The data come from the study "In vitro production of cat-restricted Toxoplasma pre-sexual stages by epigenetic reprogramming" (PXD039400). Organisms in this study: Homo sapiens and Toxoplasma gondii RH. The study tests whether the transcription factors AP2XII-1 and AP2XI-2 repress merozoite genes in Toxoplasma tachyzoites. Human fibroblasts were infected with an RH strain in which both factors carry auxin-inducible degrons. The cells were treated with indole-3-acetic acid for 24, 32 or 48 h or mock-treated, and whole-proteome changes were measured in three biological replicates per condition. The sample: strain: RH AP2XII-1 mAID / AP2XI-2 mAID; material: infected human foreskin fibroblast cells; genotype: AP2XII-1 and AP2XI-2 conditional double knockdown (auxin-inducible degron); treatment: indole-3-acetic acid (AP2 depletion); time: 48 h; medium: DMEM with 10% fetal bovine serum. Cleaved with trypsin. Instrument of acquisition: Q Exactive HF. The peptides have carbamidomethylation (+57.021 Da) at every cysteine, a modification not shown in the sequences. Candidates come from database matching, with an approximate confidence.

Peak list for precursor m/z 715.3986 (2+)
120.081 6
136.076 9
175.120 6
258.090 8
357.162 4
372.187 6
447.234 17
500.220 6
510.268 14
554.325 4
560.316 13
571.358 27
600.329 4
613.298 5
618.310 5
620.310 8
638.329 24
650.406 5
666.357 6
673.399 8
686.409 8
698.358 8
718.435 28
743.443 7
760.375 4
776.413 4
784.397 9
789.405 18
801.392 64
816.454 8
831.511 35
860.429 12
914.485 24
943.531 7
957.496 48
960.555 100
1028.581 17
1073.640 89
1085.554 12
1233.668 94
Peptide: VPCIELFPLVSR (99%)
Chemical formula: C66H108N16O17S; Explained intensity: 50%; Bond coverage: 6 of 11; From protein: 5'-3' exonuclease, putative (BN1205_102920, B6KFS2); Position in protein: 1590-1601; Protein's organism: Toxoplasma gondii; Order not fixed by the main ion series: V1-P2, L6-F7, P8-S11
Interpreted peaks: 175.120 is y1 | 571.358 is y5 | 831.511 is y7 | 960.555 is y8 | 1073.640 is y9 | 1233.668 is y10 | 357.162 is b3 | 943.531 is y8-NH3 | 258.090 is int. PC | 500.220 is int. PCIE | 760.375 is int. PCIELF | 120.081 is imm. F